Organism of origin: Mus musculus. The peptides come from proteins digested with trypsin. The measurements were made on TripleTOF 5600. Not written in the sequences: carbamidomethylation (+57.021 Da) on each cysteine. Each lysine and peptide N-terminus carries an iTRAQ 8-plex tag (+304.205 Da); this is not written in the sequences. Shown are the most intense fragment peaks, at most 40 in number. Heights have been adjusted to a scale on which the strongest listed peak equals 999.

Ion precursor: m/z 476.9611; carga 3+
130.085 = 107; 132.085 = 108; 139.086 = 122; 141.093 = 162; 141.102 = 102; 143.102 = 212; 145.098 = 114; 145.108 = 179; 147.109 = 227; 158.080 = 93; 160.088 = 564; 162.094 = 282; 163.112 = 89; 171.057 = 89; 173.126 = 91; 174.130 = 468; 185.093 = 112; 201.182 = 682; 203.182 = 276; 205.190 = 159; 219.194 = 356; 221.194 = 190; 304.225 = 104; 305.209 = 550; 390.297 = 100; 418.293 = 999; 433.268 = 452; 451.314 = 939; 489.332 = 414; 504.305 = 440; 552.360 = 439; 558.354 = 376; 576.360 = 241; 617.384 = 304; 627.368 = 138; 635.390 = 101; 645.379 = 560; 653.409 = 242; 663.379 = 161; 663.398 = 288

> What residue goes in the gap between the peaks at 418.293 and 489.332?
The spacing of 71.039 matches alanine (A), whose residue mass is 71.037.

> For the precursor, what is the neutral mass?
First m/z − 1.00728, then × 3: 1427.861 Da.

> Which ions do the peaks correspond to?
451.31 → y1
552.36 → y2
653.41 → y3
418.29 → b1
489.33 → b2
576.36 → b3
663.40 → b4
635.39 → y3-H2O
558.35 → b3-H2O
645.38 → b4-H2O
390.30 → a1
305.21 → tag ion

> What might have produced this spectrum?
LASSLTTK
P(correct): 99%

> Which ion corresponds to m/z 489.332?
m/z 489.332 = b2; the first 2 residues (LA), charge 1+.

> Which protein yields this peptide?
Cytochrome b-c1 complex subunit 2, mitochondrial (Uqcrc2, Q9DB77), residues 85 to 92.

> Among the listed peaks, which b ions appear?
b1, b2, b3 and b4.